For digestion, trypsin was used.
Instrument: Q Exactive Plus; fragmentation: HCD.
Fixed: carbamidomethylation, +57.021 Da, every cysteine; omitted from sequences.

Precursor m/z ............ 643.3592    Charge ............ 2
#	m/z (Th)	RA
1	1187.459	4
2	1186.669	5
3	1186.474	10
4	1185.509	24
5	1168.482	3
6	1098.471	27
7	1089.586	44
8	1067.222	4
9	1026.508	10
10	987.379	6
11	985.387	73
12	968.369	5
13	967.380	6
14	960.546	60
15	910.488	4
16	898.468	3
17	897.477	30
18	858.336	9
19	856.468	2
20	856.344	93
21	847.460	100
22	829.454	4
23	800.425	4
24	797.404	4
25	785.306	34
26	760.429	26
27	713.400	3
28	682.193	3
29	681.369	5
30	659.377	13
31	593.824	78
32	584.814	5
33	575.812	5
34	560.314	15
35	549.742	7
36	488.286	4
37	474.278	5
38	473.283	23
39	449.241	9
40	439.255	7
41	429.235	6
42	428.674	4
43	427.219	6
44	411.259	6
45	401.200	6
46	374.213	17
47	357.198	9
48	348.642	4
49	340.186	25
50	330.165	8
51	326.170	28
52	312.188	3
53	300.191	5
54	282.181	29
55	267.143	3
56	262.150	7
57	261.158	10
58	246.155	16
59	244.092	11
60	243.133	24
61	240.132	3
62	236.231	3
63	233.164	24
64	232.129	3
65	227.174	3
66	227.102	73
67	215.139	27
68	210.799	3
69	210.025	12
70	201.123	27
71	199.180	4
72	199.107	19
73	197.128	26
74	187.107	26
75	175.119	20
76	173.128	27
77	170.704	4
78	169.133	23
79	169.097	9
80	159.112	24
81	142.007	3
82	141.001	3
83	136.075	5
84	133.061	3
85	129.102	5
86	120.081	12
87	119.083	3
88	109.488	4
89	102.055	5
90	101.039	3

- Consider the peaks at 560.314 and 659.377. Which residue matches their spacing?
  A difference of 99.063 is observed; it matches valine (V), residue mass 99.068.

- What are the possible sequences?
  VPEISTVNAISR (almost certain, 99%)

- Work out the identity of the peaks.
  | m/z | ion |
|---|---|
| 847.460 | y8 |
| 593.824 | y11++ |
| 960.546 | y9 |
| 1089.586 | y10 |
| 326.170 | b3 |
| 760.429 | y7 |
| 197.128 | b2 |
| 340.186 | internal PEI |
| 169.133 | a2 |
| 175.119 | y1 |
| 560.314 | y5 |
| 659.377 | y6 |
| 330.165 | internal EIS |
| 439.255 | b4 |
| 262.150 | y2 |
| 427.219 | internal PEIS |
| 411.259 | a4 |
| 584.814 | y11-H2O++ |
| 102.055 | imm(E) |
| 829.454 | y8-H2O |